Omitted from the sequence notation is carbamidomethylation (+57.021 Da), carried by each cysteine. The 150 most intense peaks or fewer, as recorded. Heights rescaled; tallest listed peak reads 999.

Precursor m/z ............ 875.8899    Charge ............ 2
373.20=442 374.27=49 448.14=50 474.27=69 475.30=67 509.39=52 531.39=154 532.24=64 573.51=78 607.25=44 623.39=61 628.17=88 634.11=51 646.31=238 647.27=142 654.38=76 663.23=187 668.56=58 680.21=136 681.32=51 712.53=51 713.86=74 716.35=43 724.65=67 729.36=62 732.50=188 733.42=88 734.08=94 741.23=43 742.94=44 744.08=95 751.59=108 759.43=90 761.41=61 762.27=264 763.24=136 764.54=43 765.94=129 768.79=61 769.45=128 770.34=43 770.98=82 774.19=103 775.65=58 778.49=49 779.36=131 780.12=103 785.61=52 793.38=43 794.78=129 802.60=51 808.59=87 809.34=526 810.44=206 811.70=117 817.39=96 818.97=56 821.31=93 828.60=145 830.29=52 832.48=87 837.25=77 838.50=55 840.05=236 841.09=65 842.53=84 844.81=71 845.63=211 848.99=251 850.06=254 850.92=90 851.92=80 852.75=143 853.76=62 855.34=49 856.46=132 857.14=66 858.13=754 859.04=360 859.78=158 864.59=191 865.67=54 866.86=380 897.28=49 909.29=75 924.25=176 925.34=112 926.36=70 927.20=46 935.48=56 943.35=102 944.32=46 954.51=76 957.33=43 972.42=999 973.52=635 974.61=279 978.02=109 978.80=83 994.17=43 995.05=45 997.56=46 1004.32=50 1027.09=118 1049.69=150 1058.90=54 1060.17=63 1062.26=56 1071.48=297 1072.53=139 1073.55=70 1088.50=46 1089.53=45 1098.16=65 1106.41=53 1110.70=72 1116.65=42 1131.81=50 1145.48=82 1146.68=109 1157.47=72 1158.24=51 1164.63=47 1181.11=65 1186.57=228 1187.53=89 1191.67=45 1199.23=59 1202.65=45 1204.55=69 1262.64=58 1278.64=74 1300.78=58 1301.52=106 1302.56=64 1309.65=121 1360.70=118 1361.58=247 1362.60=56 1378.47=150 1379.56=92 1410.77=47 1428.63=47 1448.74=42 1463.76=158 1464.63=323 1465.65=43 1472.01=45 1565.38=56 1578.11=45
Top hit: WTYNDVYYDGTPTR
How sure: 0.99
Modified residues: none | Elemental formula: C80H107N19O26 | Calculated mass: 1749.7635 Da | Precursor error: +1.0 ppm | Intensity explained: 37% | Backbone bonds with an ion: 9 of 13
What each peak is:
ion	m/z
y(3)	373.20
y(4)	474.27
y(5)	531.39
y(6)	646.31
y(7)	809.34
y(8)	972.42
y(9)	1071.48
y(10)	1186.57
y(12)	1463.76
y(12)(2+)	732.50
b(5)	680.21
b(6)	779.36
b(11)	1378.47
y(8)-H2O	954.51
b(5)-NH3	663.23
b(6)-H2O	761.41
b(6)-NH3	762.27
b(8)-NH3	1088.50
b(11)-NH3	1361.58
precursor-H2O(2+)	866.86
y(3)+i	374.27
y(5)+i	532.24
b(5)+i	681.32
b(6)-NH3+i	763.24
y(7)+i	810.44
y(8)+i	973.52
y(9)+i	1072.53
y(10)+i	1187.53
b(11)-NH3+i	1362.60
b(11)+i	1379.56

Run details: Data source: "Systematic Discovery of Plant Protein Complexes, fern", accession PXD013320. Source organism: Ceratopteris richardii. Proteins were subjected to digestion with trypsin. For these measurements the instrument was Orbitrap Fusion. Low-resolution MS/MS; allow 0.5 m/z on fragment masses.